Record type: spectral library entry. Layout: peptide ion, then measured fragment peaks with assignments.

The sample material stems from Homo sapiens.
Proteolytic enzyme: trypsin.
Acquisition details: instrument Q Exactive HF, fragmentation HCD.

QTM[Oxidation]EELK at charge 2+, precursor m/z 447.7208
101.071 = 144 = a1, 110.072 = 288, 120.081 = 93, 129.103 = 779 = y1-H2O, 130.087 = 547 = y1-NH3, 133.061 = 262, 140.071 = 97, 144.081 = 180
147.113 = 999 = y1, 149.046 = 151, 166.062 = 128, 167.082 = 100, 175.120 = 194, 181.097 = 98, 185.093 = 159, 185.166 = 162
195.077 = 113, 200.140 = 126, 212.104 = 81 = b2-H2O, 227.067 = 79, 234.124 = 86, 244.093 = 108, 244.167 = 292, 245.169 = 332
251.151 = 456, 260.198 = 433 = y2, 263.114 = 110, 277.087 = 107, 301.163 = 135, 342.113 = 218, 343.017 = 326, 359.030 = 174
360.123 = 99 = b3-NH3, 361.028 = 680, 361.179 = 134, 367.673 = 82, 371.229 = 94 = y3-H2O, 374.190 = 225, 383.710 = 644, 385.225 = 137
389.192 = 102, 398.197 = 235, 406.712 = 406, 407.206 = 399, 415.708 = 534, 419.201 = 84, 430.199 = 102, 438.711 = 388 = p-H2O++
500.274 = 129 = y4-H2O, 518.284 = 180 = y4, 521.275 = 100, 553.226 = 115, 554.211 = 98, 555.279 = 79, 571.220 = 106, 601.326 = 135
602.292 = 137, 617.217 = 208 = b5-H2O, 650.314 = 105, 652.336 = 271, 665.318 = 130 = y5, 666.303 = 120, 683.375 = 142, 747.373 = 189
How sure: 0.98